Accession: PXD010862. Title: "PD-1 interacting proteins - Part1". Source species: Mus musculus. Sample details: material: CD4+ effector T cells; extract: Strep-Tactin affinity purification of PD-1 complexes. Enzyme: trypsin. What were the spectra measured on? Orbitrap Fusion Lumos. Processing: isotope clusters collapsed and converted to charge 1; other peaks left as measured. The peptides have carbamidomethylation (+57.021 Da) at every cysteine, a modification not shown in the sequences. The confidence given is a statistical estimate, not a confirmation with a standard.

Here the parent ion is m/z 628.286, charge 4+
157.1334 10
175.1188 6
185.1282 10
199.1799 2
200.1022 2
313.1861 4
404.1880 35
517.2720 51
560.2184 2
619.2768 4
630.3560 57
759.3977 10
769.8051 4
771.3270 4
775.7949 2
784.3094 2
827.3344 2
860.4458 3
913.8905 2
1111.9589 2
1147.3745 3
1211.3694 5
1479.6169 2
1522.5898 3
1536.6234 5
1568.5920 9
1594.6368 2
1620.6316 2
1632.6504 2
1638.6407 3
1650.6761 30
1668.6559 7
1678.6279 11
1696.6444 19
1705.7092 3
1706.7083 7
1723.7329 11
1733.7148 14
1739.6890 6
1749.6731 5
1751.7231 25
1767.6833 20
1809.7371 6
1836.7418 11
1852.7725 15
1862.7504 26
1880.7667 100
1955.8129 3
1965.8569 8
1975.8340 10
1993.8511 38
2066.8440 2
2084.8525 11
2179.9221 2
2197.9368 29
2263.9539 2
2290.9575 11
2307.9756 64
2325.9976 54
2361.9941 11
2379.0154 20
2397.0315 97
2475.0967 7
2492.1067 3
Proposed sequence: IAQLEEELEEEQGNTELINDR with a calcium ion in place of two protons (+37.947 Da) (unlocalised)
P(correct): 0.90
From protein: Myosin-9 (Myh9, Q8VDD5)
Location: 1731-1751
Protein's organism: Mus musculus
Peaks accounted for:
157.1334	a2
175.1188	y1
185.1282	b2
200.1022	internal-AQ
313.1861	b3
404.1880	y3
517.2720	y4
630.3560	y5
759.3977	y6
784.3094	y13-NH3 2+
860.4458	y7
913.8905	y15 2+
1479.6169	b12
1536.6234	b13
1650.6761	b14
1723.7329	a15
1733.7148	b15-H2O
1751.7231	b15
1809.7371	y15-NH3
1852.7725	a16
1862.7504	b16-H2O
1880.7667	b16
1955.8129	y16
1965.8569	a17
1975.8340	b17-H2O
1993.8511	b17
2066.8440	y17-H2O
2084.8525	y17
2179.9221	y18-H2O
2197.9368	y18
2307.9756	y19-H2O
2325.9976	y19
2379.0154	y20-H2O
2397.0315	y20